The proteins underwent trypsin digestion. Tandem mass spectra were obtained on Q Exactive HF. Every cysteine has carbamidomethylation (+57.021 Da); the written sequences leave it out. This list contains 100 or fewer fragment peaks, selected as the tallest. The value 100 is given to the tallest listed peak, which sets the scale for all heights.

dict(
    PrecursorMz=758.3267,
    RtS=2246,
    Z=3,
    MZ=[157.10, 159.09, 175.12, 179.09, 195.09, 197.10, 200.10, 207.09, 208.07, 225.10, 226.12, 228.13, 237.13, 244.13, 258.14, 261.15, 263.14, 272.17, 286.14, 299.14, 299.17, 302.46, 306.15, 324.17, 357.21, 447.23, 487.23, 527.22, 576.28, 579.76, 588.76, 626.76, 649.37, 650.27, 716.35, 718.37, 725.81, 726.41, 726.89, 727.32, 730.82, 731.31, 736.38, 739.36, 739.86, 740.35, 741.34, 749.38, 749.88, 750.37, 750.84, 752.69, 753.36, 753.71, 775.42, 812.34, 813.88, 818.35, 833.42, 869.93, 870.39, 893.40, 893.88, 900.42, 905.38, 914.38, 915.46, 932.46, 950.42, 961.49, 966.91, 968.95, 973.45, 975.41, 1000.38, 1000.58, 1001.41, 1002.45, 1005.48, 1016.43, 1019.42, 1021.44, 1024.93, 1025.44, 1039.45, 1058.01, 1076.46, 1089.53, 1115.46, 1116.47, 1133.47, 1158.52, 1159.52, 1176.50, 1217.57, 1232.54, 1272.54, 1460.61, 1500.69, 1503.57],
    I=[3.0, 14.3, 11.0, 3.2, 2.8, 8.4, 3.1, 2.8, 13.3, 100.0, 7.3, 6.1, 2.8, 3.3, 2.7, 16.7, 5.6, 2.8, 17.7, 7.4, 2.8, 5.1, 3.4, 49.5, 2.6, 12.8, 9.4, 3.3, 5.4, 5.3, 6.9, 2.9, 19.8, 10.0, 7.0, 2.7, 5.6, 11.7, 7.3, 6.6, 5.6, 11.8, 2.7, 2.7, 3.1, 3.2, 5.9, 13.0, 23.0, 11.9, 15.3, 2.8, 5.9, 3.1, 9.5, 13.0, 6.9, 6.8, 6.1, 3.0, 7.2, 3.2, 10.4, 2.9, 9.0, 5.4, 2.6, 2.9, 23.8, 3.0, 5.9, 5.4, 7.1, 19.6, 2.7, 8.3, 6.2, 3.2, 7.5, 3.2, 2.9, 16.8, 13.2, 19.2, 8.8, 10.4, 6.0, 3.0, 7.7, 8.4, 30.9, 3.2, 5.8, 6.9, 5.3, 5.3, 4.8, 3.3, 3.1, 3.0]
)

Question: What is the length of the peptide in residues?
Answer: 19 residues long.

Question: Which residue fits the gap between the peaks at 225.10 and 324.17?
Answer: The two peaks differ by 99.07; this matches valine (V), residue mass 99.07.

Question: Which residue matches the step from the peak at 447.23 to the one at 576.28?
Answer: Delta = 129.05; match: glutamate (E) (residue mass 129.04).

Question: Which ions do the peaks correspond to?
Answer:
- y2, 261.15
- y3, 447.23
- y4, 576.28
- y7, 893.40
- y8, 950.42
- y9, 1021.44
- y10, 1158.52
- y10²⁺, 579.76
- y11, 1272.54
- y13, 1460.61
- y13²⁺, 730.82
- y14²⁺, 812.34
- y15²⁺, 893.88
- y16²⁺, 975.41
- y17²⁺, 1024.93
- b2, 225.10
- b3, 324.17
- b4, 487.23
- b7, 870.39
- b8, 1001.41
- b9, 1115.46
- b10²⁺, 626.76
- y2-NH3, 244.13
- y16-NH3²⁺, 966.91
- y17-NH3²⁺, 1016.43
- b2-H2O, 207.09
- b3-H2O, 306.15
- a2, 197.10
- HV internal, 237.13
- VY internal, 263.14
- immonium W, 159.09
- b9 13C, 1116.47

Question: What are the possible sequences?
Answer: SHVYYYGMNHAGSETEWNK
Probability: 99%

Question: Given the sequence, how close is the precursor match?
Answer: -2.7 ppm, based on a calculated m/z of 758.3287.

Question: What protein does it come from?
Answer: Aminopeptidase (A0A7M7TCR3), residues 787 to 805 (other genes whose proteins hold it: 1).